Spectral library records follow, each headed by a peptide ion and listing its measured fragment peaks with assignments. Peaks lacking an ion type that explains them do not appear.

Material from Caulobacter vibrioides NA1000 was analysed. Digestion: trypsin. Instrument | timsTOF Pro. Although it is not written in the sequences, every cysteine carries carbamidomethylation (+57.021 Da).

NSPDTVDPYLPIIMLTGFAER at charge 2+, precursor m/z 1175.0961
413.2010 3 = internal-PDTV, 497.1984 7 = b5-H2O, 498.1805 3 = b5-NH3, 515.2173 5 = b5, 579.2880 3 = y5, 596.2639 15 = b6-H2O, 614.2777 16 = b6, 680.3420 2 = y6, 729.2990 18 = b7, 924.4641 6 = y8,
989.4177 5 = b9, 1037.5345 3 = y9, 1102.4996 2 = b10, 1247.6871 9 = y11, 1360.7639 2 = y12, 2148.1042 28 = y19, 2349.1809 100 = p
Est. probability: 0.99

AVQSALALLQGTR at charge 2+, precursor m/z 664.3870
272.1595 2 = internal-SAL, 299.1692 7 = b3, 333.1872 11 = y3, 343.1961 4 = internal-SALA, 368.1913 10 = b4-H2O, 386.2008 7 = b4, 400.2195 6 = internal-QSAL, 429.2450 4 = a5, 439.2290 17 = b5-H2O, 444.2195 5 = y4-NH3,
457.2405 7 = b5, 461.2454 27 = y4, 552.3134 4 = b6-H2O, 557.3035 3 = y5-NH3, 574.3301 51 = y5, 623.3481 2 = b7-H2O, 624.3309 3 = b7-NH3, 641.3611 8 = b7, 670.3907 3 = y6-NH3, 687.4137 61 = y6,
736.4343 3 = b8-H2O, 754.4475 6 = b8, 758.4503 100 = y7, 854.5110 3 = y8-NH3, 871.5340 78 = y8, 942.5704 34 = y9, 1011.5919 4 = y10-H2O, 1029.6038 58 = y10, 1139.6519 45 = y11-H2O, 1157.6643 20 = y11
Est. probability: 0.99

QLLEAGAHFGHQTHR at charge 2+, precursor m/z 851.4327
242.1473 100 = b2, 355.2386 22 = b3, 466.2649 25 = b4-H2O, 484.2854 67 = b4, 541.2813 42 = y4, 545.7739 27 = y9^2, 565.2790 23 = y10-H2O^2, 574.2792 24 = y10^2, 595.3101 30 = b6-NH3, 674.3145 54 = y12^2,
787.3995 28 = y14^2, 865.4103 27 = y7-NH3, 882.4327 80 = y7, 950.4807 18 = b9-NH3, 1019.4960 81 = y8, 1144.5594 36 = b11-NH3, 1347.6228 19 = y12
Est. probability: 0.99

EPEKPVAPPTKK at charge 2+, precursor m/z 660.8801
275.2070 4 = y2, 355.1980 5 = internal-PEK, 376.2607 3 = y3, 424.2536 5 = internal-PPTK, 466.2281 11 = b4-H2O, 473.3060 5 = y4, 474.3009 2 = y9-H2O^2, 483.3198 4 = y9^2, 484.2377 4 = b4, 547.8403 4 = y10^2,
570.3631 20 = y5, 596.3592 10 = y11^2, 641.4000 11 = y6, 733.3887 11 = b7-H2O, 819.5240 2 = y8-H2O, 837.5214 34 = y8, 848.4410 3 = b8, 965.6077 4 = y9, 1191.7095 19 = y11, 1320.7485 100 = p
Est. probability: 0.99